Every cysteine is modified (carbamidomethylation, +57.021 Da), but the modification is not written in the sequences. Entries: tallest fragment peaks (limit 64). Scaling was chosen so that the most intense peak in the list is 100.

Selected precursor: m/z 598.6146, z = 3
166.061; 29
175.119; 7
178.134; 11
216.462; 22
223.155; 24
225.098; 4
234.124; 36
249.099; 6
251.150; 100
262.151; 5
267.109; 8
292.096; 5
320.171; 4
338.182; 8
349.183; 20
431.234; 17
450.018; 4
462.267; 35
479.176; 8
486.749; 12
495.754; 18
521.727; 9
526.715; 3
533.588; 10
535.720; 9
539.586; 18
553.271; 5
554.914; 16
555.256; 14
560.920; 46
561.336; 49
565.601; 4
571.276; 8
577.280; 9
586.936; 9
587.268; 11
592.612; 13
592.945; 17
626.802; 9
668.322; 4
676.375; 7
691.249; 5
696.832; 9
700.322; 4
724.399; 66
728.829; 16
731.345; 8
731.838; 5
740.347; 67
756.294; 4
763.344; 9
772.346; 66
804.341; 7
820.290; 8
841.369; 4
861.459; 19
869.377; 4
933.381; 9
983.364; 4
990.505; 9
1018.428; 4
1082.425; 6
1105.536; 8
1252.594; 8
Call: LHSGM(ox)FDEHYVLSSR
Assignment confidence: near certain
Formula: C78H116N22O25S | Error: +0.9 ppm | Backbone bonds with an ion: 14 of 14 | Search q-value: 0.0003 | Source protein: Creatine kinase S-type, mitochondrial (ckmt2a, A0A2R9YJH5) | Position in protein: 149-163 | Order not fixed by the main ion series: none
What each peak is:
175.119: y1
223.155: a2
225.098: int(HS)
249.099: int(EH-H2O)
251.150: b2
262.151: y2
267.109: int(EH)
292.096: int(SGM(ox))
320.171: b3-H2O
338.182: b3
349.183: y3
431.234: y7(2+)
462.267: y4
486.749: y8-H2O(2+)
495.754: y8(2+)
526.715: b9-H2O(2+)
535.720: b9(2+)
553.271: y9(2+)
560.920: y14(3+)
561.336: y5
577.280: precursor-CH4SO(3+)
592.612: precursor-H2O(3+)
592.945: precursor-NH3(3+)
626.802: y10(2+)
668.322: y11-CH4SO(2+)
696.832: y12-CH4SO(2+)
700.322: y11(2+)
724.399: y6
728.829: y12(2+)
740.347: y13-CH4SO(2+)
763.344: y13-H2O(2+)
772.346: y13(2+)
804.341: b7
861.459: y7
869.377: b8-CH4SO
933.381: b8
990.505: y8
1105.536: y9
1252.594: y10

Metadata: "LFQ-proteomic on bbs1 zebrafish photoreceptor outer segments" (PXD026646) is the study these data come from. The sample was obtained from Danio rerio. Conditions of this sample: material: photoreceptor outer segments (retina); genotype: wild type sibling; time: adult, 5 months; extract: sucrose gradient enriched outer segments. The proteins were cleaved with trypsin. Fragmentation by HCD; spectra measured on Q Exactive HF.